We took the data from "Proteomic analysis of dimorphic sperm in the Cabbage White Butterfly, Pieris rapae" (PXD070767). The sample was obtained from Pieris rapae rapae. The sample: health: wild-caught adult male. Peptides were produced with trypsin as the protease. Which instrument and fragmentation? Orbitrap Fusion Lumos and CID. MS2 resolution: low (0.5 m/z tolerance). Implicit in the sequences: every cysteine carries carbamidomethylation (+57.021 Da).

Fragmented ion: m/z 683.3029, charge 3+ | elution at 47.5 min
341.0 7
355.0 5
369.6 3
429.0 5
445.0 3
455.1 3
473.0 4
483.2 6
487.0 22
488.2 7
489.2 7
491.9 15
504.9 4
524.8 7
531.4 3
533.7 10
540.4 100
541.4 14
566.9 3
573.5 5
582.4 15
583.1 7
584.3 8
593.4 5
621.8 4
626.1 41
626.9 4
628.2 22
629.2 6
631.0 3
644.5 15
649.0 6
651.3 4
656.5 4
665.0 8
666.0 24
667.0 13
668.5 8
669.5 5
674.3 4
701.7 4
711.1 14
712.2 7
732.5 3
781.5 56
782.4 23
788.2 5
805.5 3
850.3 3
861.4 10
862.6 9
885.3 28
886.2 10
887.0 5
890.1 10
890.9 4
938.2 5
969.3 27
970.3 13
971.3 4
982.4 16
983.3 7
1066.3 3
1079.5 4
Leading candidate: DGPGCPKPCPPPCPPCVR (firm)
Theoretical neutral mass: 2046.8896 Da
Precursor error: -1.3 ppm
Matched intensity: 62%
What each peak is:
* 487.0 = b(5)
* 488.2 = b(5) isotope
* 491.9 = y(8)++
* 533.7 = b(10)++
* 540.4 = y(9)++
* 582.4 = b(11)++
* 626.1 = y(16)+++
* 628.2 = y(5)
* 629.2 = y(5) isotope
* 711.1 = b(13)++
* 781.5 = y(13)++
* 788.2 = y(6)
* 861.4 = y(14)++
* 885.3 = y(7)
* 886.2 = y(7) isotope
* 890.1 = y(15)++
* 969.3 = b(9)
* 970.3 = b(9) isotope
* 982.4 = y(8)
* 983.3 = y(8) isotope
* 1066.3 = b(10)
* 1079.5 = y(9)